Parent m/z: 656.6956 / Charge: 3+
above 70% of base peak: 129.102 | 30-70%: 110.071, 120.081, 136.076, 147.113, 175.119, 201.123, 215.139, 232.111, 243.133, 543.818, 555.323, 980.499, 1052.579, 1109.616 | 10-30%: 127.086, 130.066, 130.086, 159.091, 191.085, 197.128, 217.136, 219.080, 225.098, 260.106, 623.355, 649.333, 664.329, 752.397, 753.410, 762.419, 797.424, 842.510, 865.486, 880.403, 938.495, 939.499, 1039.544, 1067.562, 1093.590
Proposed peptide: IENNFLKPLHIGLNMSK
Confidence in the match: 90%
Chemical formula: C89H146N24O24S | Calculated mass: 1967.0663 Da | Matched intensity: 43% | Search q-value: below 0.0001 | Source protein: Glomulin (Glmn, Q8BZM1) | Position in protein: 499-515 | Species: Mus musculus | Neutral mass: 1967.065 Da
Explained peaks: y1+ +K = 147.11; y6+ = 649.33; y7+ +I = 762.42; y10+ +PLH = 1109.62; b2+ +IE = 243.13; y1-H2O+ = 129.10; y1-NH3+ = 130.09; b8-NH3+ = 939.50; b9-NH3+ = 1052.58; a2+ = 215.14; imm. H = 110.07; imm. F = 120.08

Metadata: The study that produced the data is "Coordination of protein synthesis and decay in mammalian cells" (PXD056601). The biological source of the sample is Mus musculus. FASP digestion (TCEP reduction, iodoacetamide alkylation, trypsin/LysC), C18 StageTip desalting; nanoLC on 50 cm C18 column, 150 min gradient, Orbitrap Exploris 480, data-dependent HCD acquisition, label-free quantification. Enzyme used for proteolysis: trypsin. Instrument: Orbitrap Exploris 480; fragmentation: HCD.